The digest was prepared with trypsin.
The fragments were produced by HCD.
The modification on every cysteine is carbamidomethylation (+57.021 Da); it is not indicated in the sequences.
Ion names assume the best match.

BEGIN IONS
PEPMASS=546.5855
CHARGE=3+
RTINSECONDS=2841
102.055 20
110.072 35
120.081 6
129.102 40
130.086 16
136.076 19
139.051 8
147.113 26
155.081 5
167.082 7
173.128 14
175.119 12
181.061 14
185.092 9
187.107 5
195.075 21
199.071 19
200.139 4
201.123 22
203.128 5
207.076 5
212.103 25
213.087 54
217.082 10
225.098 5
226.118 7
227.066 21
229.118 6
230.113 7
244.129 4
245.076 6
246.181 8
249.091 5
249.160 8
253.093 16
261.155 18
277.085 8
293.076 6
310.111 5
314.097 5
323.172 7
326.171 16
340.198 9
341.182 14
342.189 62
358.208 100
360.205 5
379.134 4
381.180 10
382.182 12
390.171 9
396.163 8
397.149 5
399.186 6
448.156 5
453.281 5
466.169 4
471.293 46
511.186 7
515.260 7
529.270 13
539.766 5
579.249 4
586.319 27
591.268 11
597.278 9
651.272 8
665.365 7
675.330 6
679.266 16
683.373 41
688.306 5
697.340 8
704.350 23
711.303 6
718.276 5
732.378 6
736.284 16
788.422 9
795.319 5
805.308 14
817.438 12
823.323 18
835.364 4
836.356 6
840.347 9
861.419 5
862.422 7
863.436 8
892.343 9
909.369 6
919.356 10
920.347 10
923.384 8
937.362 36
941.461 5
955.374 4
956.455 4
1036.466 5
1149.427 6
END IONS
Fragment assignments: a1 = 102.055, Imm-H = 110.072, y1-H2O = 129.102, y1-NH3 = 130.086, y1 = 147.113, int SL-CO = 173.128, int PD-CO = 185.092, int SL = 201.123, int NP = 212.103, int PD = 213.087, a2 = 217.082, int DH-CO = 225.098, b2-H2O = 227.066, int LD = 229.118, y2-NH3 = 244.129, b2 = 245.076, int DH = 253.093, y2 = 261.155, b3-H2O = 314.097, int PDL = 326.171, y3-H2O = 340.198, y3-NH3 = 341.182, y6 2+ = 342.189, y3 = 358.208, int HGSN = 396.163, int DHGS = 397.149, y4-H2O = 453.281, y4 = 471.293, y10 2+ = 539.766, y5 = 586.319, y11 2+ = 597.278, y6-H2O = 665.365, b6-H2O = 679.266, y6 = 683.373, y13 2+ = 697.340, b7-H2O = 736.284, b8-H2O = 823.323, b9-H2O = 937.362, y9 = 941.461, b9 = 955.374
Suggested sequence: EDSLDHGSNPDLPNK, firm, 99%
Formula: C67H104N20O28
Share of listed intensity explained: 62%
Cleavages seen: 10 of 14
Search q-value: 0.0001
Neutral mass: 1636.735 Da
Stretches of unproven order: E1-D2, S3-L4, G7-N9